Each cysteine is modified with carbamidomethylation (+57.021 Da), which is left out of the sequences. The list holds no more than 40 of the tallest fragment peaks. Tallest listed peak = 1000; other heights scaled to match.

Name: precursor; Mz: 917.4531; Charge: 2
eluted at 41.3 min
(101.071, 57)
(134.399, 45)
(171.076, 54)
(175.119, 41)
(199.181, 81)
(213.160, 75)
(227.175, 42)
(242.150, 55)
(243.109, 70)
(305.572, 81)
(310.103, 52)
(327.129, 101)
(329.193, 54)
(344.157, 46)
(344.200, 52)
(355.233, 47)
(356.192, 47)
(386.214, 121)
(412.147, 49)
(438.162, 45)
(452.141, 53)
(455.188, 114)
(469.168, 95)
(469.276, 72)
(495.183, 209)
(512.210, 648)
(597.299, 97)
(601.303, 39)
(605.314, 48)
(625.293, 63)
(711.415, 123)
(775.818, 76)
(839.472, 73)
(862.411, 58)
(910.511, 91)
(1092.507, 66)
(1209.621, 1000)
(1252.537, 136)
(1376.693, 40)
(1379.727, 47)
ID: IIQNICTEFNSQPRN
Assignment confidence: secure, 99%
Next best: nothing close
Mass error: +4.2 ppm | Explained intensity: 16% | Bond coverage: 8 of 14 | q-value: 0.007 | Source protein: Vitrin (Vit, Q8VHI5) | Location: 636-650 | Organism: Mus musculus
Ions assigned:
101.071 → Q immonium
199.181 → a2
227.175 → b2
355.233 → b3
386.214 → y3
469.276 → b4
601.303 → y5
862.411 → y7
1092.507 → y9
1252.537 → y10

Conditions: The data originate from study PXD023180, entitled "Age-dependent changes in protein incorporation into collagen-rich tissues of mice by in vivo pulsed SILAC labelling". The specimen is from Mus musculus. Male mice were fed a heavy-lysine SILAC diet for 3-week pulses at different ages (weaning to 7 weeks, with or without a 3-week light chase; 12–15 weeks; 42–45 weeks). The study measured new protein incorporation into cartilage, bone, skin and plasma to follow proteome turnover during skeletal growth and ageing. Recorded for this sample: treatment: pulsed SILAC heavy lysine diet. Protease for the digest: trypsin. Fragmentation mode: HCD.